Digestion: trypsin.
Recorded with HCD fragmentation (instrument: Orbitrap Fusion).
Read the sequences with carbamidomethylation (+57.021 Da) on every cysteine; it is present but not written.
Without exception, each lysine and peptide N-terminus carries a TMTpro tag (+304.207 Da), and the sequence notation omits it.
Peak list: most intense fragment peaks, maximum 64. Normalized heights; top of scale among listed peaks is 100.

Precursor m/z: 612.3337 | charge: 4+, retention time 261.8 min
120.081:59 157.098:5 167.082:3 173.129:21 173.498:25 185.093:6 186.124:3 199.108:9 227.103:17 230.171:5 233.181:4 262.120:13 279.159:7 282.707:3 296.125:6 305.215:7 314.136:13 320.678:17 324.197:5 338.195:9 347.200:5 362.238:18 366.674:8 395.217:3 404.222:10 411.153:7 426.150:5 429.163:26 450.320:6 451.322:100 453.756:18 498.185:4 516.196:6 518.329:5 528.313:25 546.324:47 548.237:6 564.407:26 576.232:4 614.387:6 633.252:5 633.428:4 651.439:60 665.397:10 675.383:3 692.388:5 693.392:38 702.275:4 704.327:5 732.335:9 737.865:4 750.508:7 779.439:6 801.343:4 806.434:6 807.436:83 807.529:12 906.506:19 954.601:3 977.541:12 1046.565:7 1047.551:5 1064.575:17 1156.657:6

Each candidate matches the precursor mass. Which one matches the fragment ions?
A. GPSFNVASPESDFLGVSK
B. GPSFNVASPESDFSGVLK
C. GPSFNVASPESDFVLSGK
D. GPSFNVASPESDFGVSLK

Result: D, GPSFNVASPESDFGVSLK. b and y ions matched to peaks: 11 for A, 13 for B, 11 for C and 15 for D.

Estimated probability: 99%
Fragment ions: 120.08 is imm(F) | 157.10 is GV internal | 167.08 is PS-H2O internal | 185.09 is PS internal | 199.11 is PE-CO internal | 227.10 is PE internal | 262.12 is FN internal | 282.71 is y2(2+) | 296.13 is SPE-H2O internal | 305.22 is cleaved tag | 314.14 is SPE internal | 362.24 is b1 | 429.16 is PESD internal | 451.32 is y1 | 518.33 is a3 | 528.31 is b3-H2O | 546.32 is b3 | 564.41 is y2 | 576.23 is PESDF internal | 633.25 is PESDFG internal | 633.43 is y3-H2O | 651.44 is y3 | 665.40 is a4 | 675.38 is b4-H2O | 693.39 is b4 | 750.51 is y4 | 779.44 is a5 | 807.44 is b5 | 807.53 is y5 | 906.51 is b6 | 954.60 is y6 | 977.54 is b7 | 1046.57 is b8-H2O | 1047.55 is b8-NH3 | 1064.58 is b8 | 1156.66 is y8